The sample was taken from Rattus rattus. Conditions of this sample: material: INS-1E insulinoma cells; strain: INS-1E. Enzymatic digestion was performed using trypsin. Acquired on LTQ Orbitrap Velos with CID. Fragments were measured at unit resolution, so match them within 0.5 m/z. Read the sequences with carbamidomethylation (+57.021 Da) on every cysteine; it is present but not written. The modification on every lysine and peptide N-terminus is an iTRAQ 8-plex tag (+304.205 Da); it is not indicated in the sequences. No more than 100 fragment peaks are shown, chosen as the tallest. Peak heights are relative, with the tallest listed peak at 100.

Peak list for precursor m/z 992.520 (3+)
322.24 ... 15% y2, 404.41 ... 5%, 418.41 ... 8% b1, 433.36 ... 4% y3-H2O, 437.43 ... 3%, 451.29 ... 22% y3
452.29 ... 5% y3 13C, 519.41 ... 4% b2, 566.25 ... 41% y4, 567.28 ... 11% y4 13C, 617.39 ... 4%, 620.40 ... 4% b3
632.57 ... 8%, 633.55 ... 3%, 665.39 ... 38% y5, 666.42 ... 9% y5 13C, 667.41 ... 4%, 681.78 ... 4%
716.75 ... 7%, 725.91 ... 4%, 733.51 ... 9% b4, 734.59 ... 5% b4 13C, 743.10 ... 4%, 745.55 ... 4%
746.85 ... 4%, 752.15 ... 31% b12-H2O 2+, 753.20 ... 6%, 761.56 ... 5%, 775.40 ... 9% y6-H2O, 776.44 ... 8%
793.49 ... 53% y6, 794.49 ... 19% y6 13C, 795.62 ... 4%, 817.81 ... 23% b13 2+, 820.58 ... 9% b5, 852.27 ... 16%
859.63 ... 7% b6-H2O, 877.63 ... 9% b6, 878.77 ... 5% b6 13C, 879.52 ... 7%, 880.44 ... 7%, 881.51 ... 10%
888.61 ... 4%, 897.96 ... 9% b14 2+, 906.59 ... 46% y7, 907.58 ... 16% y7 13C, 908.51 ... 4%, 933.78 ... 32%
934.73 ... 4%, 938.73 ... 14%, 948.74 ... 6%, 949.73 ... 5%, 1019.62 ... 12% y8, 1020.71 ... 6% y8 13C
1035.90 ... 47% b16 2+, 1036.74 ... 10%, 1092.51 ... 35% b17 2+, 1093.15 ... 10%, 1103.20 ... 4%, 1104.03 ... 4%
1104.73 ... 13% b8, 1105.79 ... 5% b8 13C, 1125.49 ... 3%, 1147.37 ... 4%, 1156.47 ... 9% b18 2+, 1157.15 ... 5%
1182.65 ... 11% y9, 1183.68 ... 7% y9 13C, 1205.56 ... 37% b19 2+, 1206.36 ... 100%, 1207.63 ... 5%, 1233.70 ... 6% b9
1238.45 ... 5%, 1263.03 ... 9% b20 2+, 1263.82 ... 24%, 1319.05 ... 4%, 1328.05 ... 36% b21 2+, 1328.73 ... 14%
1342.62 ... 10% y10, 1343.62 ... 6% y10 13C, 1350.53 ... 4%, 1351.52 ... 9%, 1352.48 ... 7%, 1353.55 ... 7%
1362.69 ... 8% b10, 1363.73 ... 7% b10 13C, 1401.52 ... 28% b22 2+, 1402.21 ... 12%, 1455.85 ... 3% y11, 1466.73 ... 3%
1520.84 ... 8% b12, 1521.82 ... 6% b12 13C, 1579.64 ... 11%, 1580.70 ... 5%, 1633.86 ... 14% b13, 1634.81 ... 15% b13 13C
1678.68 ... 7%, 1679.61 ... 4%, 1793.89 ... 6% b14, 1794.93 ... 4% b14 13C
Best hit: LTTLSGVQEESALCYLLQVDEFR
Estimated confidence: 90%
Modified residues: only the fixed ones
Monoisotopic mass: 2974.5264 Da
Matched intensity: 63%
Backbone bonds with an ion: 20 of 22
Source protein: Cleavage and polyadenylation specificity factor subunit 2 (Cpsf2, A0A0G2KA08)
Order taken from the database: V7-Q8, S11-A12